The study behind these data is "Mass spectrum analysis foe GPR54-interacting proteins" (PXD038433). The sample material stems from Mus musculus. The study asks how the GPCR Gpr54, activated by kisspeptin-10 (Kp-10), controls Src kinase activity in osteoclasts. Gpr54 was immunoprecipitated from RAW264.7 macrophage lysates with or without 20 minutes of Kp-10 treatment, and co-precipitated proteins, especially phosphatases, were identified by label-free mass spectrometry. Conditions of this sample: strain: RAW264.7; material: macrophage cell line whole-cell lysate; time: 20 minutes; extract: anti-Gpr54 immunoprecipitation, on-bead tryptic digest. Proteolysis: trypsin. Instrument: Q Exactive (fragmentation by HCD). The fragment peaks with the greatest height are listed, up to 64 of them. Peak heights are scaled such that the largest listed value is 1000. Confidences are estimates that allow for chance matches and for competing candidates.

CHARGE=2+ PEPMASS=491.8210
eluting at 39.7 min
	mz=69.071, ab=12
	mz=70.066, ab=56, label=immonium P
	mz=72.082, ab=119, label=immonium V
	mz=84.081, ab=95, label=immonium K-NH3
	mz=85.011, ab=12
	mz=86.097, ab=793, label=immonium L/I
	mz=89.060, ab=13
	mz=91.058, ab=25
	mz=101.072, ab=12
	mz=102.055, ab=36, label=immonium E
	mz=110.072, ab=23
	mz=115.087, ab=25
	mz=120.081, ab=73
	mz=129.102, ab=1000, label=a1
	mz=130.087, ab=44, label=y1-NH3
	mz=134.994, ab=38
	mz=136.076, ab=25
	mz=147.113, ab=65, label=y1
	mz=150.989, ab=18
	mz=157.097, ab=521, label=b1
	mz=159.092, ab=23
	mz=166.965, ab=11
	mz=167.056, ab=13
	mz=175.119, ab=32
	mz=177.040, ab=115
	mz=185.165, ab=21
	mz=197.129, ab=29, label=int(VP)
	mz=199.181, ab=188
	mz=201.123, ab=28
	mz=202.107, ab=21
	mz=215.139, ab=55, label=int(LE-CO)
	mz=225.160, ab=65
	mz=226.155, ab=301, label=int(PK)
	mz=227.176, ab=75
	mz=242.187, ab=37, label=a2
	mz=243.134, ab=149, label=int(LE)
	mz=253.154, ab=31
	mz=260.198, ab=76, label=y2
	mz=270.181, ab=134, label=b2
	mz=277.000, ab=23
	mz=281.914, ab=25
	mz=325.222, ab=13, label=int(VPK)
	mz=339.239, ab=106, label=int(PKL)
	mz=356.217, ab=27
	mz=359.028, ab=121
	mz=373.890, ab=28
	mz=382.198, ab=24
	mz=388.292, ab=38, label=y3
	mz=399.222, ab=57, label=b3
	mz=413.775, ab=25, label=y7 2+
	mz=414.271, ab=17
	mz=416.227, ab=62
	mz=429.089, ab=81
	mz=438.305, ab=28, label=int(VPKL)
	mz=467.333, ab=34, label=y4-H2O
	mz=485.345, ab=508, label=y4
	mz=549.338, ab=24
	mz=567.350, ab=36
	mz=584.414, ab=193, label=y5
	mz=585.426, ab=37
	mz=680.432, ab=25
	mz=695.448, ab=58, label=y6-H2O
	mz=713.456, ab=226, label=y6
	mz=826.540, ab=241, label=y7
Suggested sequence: [Carbamyl]-ILEVPKLK
ID confidence: 0.85
Alternatives: another sequence or form, 0.15
Calculated monoisotopic mass: 981.6223 Da | Precursor error: +5.3 ppm | Matched intensity: 78% | Backbone bonds with an ion: 7 of 7 | Taxon: Mus musculus | Measured neutral mass: 981.627 Da | Residues whose order the peaks leave open: none